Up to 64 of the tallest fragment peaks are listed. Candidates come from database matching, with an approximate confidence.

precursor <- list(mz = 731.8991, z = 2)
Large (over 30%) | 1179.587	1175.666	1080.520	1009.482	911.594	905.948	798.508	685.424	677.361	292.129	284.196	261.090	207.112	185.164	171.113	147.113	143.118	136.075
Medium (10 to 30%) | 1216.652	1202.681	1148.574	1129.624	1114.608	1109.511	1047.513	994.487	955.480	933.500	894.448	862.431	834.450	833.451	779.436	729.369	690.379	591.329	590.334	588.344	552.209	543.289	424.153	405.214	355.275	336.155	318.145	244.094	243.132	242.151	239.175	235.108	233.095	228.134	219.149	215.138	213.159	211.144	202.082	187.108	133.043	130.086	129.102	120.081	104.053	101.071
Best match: GIIVADDAATFELK (90%)
Chemical formula: C66H107N15O22; Calculated mass: 1461.7715 Da; Intensity explained: 27%; Backbone bonds with an ion: 7 of 13; Residues the ladder does not order: G1-I2, A8-L13
Peak identities:
284.196	b3
1080.520	y10
171.113	b2
1179.587	y11
1009.482	y9
147.113	y1
143.118	a2
129.102	y1-H2O
120.081	F immonium
690.379	y6-H2O
130.086	y1-NH3
894.448	y8
779.436	y7

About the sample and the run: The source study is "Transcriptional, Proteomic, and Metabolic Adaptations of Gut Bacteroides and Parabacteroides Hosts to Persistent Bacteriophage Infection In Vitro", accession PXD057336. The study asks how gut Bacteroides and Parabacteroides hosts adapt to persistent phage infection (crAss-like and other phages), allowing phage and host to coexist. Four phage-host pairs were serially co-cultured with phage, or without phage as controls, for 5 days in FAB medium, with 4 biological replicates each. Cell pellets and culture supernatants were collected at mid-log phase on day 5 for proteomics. Digestion was done with trypsin. Fragment spectra were generated by HCD and measured on Orbitrap Exploris 480.